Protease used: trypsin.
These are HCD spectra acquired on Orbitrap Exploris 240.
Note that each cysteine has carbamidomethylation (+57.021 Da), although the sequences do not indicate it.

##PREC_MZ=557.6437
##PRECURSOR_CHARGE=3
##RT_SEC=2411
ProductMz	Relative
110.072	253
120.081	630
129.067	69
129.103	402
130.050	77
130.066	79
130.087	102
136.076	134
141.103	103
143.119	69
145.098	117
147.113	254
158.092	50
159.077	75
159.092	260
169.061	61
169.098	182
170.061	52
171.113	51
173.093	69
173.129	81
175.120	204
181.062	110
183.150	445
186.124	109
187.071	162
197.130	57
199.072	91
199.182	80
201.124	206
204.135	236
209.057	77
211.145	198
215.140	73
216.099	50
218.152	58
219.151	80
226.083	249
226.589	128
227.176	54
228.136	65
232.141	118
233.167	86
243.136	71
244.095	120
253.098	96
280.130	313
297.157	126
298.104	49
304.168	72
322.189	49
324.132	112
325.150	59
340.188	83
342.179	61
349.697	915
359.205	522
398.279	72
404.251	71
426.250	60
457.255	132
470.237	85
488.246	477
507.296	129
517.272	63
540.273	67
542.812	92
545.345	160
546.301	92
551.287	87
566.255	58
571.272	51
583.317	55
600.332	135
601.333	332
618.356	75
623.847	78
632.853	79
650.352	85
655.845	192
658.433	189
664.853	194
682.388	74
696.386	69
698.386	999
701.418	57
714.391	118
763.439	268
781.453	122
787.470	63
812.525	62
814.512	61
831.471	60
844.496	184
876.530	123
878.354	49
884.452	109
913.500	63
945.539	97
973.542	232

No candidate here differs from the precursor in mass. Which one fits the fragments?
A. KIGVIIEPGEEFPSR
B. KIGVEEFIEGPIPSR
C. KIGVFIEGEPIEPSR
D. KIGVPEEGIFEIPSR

C; KIGVFIEGEPIEPSR.

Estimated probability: 99%
Matched peaks: y1+ 175.120, y3+ 359.205, y4+ 488.246, y5+ 601.333, y6+ 698.386, y6++ 349.697, y8+ 884.452, b4+ 398.279, b5+ 545.345, b6+ 658.433, b7+ 787.470, b8+ 844.496, b9+ 973.542, y1-NH3+ 158.092, y3-NH3+ 342.179, y4-H2O+ 470.237, y5-H2O+ 583.317, b3-H2O++ 141.103, b13-H2O++ 696.386, a9+ 945.539, internal-GVF 304.168, internal-EPI 340.188, immonium F 120.081